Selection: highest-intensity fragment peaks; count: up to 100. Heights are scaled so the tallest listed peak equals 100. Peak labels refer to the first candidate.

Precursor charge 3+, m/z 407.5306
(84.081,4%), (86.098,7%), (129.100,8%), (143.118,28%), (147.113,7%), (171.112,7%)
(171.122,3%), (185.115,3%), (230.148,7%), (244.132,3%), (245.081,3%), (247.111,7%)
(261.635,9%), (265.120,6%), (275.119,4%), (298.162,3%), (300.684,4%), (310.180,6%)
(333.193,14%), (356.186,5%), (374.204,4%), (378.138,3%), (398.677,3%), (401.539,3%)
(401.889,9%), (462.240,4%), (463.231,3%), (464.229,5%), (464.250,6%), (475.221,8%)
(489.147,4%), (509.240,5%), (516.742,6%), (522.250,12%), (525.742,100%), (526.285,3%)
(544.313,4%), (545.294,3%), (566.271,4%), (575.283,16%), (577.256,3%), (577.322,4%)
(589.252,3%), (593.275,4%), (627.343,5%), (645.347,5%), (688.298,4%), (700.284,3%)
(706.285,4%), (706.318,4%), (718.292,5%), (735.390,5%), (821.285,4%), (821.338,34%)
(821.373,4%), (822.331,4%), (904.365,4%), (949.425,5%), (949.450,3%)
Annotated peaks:
525.742	y8²⁺
821.338	y6
143.118	a2
575.283	y9²⁺
333.193	y2
475.221	y7²⁺
147.113	y1
171.112	b2
516.742	y8-H2O²⁺
949.425	y7
84.081	immonium K-NH3
489.147	DEDE internal
706.318	y5
566.271	y9-H2O²⁺
462.240	y3
688.298	y5-H2O
577.256	y4
244.132	KD internal
Candidate: AVTKDEDEWK (0.99)
Modified residues: none; Chemical formula: C53H81N13O20; Bond coverage: 9 of 9; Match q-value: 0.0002; Protein match: Protein CDV3 homolog (CDV3, Q9UKY7); Protein positions: 77-86

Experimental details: Sample source (organism): Homo sapiens. Sample details: material: induced pluripotent stem cells; strain: 32R1-P32. Digestion enzyme: trypsin. Instrument: TripleTOF 5600.